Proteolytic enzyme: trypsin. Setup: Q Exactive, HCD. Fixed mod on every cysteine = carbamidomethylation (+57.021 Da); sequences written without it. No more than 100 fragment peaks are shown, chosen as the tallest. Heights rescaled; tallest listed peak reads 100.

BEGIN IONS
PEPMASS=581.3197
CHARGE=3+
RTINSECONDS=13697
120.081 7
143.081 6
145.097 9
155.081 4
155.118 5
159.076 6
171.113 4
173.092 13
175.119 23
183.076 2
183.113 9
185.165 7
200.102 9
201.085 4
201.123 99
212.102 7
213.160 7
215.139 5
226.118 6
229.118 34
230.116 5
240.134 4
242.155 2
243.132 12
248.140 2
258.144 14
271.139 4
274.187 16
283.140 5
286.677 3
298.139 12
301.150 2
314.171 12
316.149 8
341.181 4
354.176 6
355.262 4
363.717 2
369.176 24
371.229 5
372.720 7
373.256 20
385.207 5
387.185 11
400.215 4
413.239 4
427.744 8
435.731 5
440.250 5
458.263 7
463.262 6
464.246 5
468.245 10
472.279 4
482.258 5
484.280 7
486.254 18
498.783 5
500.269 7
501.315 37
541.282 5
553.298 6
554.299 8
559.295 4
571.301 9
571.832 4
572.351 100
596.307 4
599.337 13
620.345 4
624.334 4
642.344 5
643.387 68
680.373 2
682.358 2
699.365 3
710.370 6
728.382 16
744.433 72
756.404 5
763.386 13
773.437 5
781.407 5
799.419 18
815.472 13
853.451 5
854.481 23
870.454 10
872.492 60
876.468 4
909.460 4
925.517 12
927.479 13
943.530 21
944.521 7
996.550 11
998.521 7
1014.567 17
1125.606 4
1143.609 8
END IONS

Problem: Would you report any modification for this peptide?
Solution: Yes. Modification entry: deamidation on N1.

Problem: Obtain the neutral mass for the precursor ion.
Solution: 1740.937 Da. Working: subtract the proton mass 1.00728 from the m/z, then multiply by 3.

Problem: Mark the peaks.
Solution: 175.119 = y1+; 274.187 = y2+; 373.256 = y3+; 501.315 = y4+; 572.351 = y5+; 286.677 = y5++; 643.387 = y6+; 744.433 = y7+; 372.720 = y7++; 815.472 = y8+; 872.492 = y9+; 943.530 = y10+; 1014.567 = y11+; 1143.609 = y12+; 229.118 = b2+; 316.149 = b3+; 387.185 = b4+; 486.254 = b5+; 599.337 = b6+; 728.382 = b7+; 799.419 = b8+; 870.454 = b9+; 927.479 = b10+; 998.521 = b11+; 363.717 = y7-H2O++; 854.481 = y9-H2O+; 427.744 = y9-H2O++; 925.517 = y10-H2O+; 463.262 = y10-H2O++; 996.550 = y11-H2O+; 498.783 = y11-H2O++; 1125.606 = y12-H2O+; 298.139 = b3-H2O+; 369.176 = b4-H2O+; 468.245 = b5-H2O+; 710.370 = b7-H2O+; 781.407 = b8-H2O+; 909.460 = b10-H2O+; 201.123 = a2+; 458.263 = a5+; 143.081 = int. AA; 145.097 = int. AT-CO; 155.081 = int. AT-H2O; 159.076 = int. SA; 171.113 = int. AV; 173.092 = int. AT; 183.076 = int. EA-H2O; 185.165 = int. VL-CO; 200.102 = int. AQ; 201.085 = int. EA; 213.160 = int. VL; 215.139 = int. LE-CO; 240.134 = int. SAV-H2O; 243.132 = int. LE; 258.144 = int. SAV; 271.139 = int. AAQ; 301.150 = int. AGAT; 314.171 = int. LEA; 371.229 = int. LSAV; 385.207 = int. LEAA; 413.239 = int. AVLE

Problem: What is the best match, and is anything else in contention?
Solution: N(deam)LSAVLEAAGATAAQVVR
Reliability: 99%